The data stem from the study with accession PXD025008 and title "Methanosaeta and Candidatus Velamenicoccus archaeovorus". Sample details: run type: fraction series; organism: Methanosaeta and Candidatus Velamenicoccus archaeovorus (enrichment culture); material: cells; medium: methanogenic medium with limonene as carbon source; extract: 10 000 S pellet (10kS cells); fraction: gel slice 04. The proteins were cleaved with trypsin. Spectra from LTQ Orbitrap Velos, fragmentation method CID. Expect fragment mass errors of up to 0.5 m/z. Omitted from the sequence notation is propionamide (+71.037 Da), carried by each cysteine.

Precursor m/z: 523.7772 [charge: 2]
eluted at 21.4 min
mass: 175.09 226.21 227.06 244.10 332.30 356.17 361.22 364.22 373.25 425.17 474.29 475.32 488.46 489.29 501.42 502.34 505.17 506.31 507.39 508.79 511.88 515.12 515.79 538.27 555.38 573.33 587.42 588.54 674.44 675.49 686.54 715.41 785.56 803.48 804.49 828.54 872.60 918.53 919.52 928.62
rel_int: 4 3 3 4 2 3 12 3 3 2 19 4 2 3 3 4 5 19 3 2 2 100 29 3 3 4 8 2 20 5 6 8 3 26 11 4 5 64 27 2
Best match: KDESILGER
Certainty: 0.99
Mods: none
Precursor error: -0.5 ppm
Share of listed intensity explained: 79%
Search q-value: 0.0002
Residues the ladder does not order: G7-E8
Ion assignments:
mz,ion
175.09,y1
361.22,y3
474.29,y4
587.42,y5
674.44,y6
803.48,y7
918.53,y8
244.10,b2
373.25,b3
573.33,b5
686.54,b6
872.60,b8
785.56,y7-H2O
226.21,b2-H2O
356.17,b3-NH3
555.38,b5-H2O
715.41,a7
515.12,parent-H2O++
475.32,y4 isotope
588.54,y5 isotope
675.49,y6 isotope
804.49,y7 isotope
919.52,y8 isotope